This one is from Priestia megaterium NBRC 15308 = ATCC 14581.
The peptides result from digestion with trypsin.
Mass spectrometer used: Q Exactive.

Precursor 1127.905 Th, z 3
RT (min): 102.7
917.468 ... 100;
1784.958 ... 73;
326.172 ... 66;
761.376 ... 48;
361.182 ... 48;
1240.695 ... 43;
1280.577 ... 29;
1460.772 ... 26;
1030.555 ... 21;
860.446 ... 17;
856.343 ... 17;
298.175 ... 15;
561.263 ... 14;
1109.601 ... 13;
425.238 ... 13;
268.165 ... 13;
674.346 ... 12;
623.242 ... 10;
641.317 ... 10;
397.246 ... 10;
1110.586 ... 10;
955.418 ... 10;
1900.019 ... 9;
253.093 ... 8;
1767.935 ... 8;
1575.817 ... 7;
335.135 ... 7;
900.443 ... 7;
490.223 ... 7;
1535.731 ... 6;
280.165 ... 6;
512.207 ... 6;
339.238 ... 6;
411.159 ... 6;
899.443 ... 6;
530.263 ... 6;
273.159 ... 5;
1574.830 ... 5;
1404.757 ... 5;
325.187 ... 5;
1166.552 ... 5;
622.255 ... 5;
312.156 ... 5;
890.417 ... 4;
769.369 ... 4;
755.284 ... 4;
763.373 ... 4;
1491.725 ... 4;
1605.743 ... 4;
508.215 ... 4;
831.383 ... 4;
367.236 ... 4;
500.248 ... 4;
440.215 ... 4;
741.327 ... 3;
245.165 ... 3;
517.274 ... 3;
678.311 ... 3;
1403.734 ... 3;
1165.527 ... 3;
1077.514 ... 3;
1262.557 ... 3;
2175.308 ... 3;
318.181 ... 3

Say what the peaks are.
{"y9": 917.468, "y17": 1784.958, "internal-IPD": 326.172, "y7": 761.376, "y3": 361.182, "y12": 1240.695, "y14": 1460.772, "y10": 1030.555, "y8": 860.446, "y5": 561.263, "y11-H2O": 1109.601, "internal-PDIV": 425.238, "internal-PIG": 268.165, "y6": 674.346, "internal-PDIVTD": 641.317, "y11-NH3": 1110.586, "internal-HD": 253.093, "y17-NH3": 1767.935, "internal-NGY": 335.135, "y9-NH3": 900.443, "y4": 490.223, "internal-SAHD": 411.159, "y9-H2O": 899.443, "b5": 530.263, "y15": 1574.830, "internal-PLN": 325.187, "internal-PIGV": 367.236, "internal-DPLN": 440.215, "y13": 1403.734, "b3": 318.181}

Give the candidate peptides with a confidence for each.
GFIPDIVTDQTSAHDPLNGYLPIGVSLAEGER, 99%

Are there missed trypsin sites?
No, none.

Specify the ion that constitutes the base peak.
Ion: y9. m/z: 917.468. Corresponds to the last 9 residues (GVSLAEGER), charge 1+.

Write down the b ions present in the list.
b3 and b5.